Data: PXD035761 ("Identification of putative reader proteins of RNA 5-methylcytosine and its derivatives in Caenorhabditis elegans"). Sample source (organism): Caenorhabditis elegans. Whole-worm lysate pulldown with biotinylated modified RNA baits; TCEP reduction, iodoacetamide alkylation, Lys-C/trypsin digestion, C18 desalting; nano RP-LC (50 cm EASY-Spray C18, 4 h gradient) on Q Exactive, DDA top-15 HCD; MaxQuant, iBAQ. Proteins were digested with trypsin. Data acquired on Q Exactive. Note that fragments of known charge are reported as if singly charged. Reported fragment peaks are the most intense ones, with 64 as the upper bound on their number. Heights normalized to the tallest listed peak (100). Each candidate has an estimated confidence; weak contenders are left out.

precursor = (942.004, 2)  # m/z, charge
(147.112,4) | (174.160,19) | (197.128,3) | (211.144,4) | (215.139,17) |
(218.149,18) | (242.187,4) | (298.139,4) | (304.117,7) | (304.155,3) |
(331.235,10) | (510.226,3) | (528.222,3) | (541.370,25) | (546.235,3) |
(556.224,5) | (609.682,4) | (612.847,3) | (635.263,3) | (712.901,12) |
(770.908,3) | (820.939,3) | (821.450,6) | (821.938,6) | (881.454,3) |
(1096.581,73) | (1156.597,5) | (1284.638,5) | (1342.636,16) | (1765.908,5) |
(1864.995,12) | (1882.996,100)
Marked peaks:
147.112: y_1 +K
218.149: y_2 +A
331.235: y_3 +L
541.370: y_5 +PL
1096.581: y_10
612.847: y_11++ +K
712.901: y_13++ +SL
820.939: y_15++ +TN[Deamidated]
546.235: b_5
1342.636: b_12
215.139: a_2
1882.996: p
211.144: int. PL
242.187: int. LK
298.139: int. AEP
556.224: int. PEEAE
Putative IDs:
1. EITN[Deamidated]SLKPEEAEPLLAK, strong, 95%
Mods: deamidation on N4; Molecular formula: C83H139N19O30; Monoisotopic mass: 1881.9935 Da; Backbone bonds with an ion: 9 of 16; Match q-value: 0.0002; Source protein: Nuclear anchorage protein 1 (anc-1, Q9N4M4); Order not fixed by the main ion series: E1-I2, T3-N4, P8-E12, P13-L14